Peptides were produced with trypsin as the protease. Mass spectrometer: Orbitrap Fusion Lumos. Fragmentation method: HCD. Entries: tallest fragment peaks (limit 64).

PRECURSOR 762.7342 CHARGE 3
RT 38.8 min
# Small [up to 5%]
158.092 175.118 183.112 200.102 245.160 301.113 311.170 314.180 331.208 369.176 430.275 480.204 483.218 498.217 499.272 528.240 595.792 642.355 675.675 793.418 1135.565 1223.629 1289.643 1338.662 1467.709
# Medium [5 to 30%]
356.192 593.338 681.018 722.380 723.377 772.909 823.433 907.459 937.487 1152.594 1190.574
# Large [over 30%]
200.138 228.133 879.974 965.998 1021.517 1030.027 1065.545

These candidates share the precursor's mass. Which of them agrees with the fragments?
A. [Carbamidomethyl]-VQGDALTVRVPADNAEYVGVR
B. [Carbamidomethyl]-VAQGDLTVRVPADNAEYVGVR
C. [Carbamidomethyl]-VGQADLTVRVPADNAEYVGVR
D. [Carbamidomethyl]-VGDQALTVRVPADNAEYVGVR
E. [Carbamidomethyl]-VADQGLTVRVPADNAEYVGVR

B, that is, [Carbamidomethyl]-VAQGDLTVRVPADNAEYVGVR.

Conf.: 0.85
Matched peaks: y1-NH3 (158.09) | y1 (175.12) | int. AQ (200.10) | a2 (200.14) | b2 (228.13) | int. QGD (301.11) | y3-NH3 (314.18) | y3 (331.21) | b3 (356.19) | y4 (430.28) | b9++ (499.27) | b5 (528.24) | y5 (593.34) | y11++ (595.79) | y6 (722.38) | y13++ (723.38) | y14++ (772.91) | y7 (793.42) | y15++ (823.43) | y16++ (879.97) | y8 (907.46) | y17++ (937.49) | y18++ (966.00) | y19-NH3++ (1021.52) | y19++ (1030.03) | y20++ (1065.55) | y11 (1190.57) | y12 (1289.64)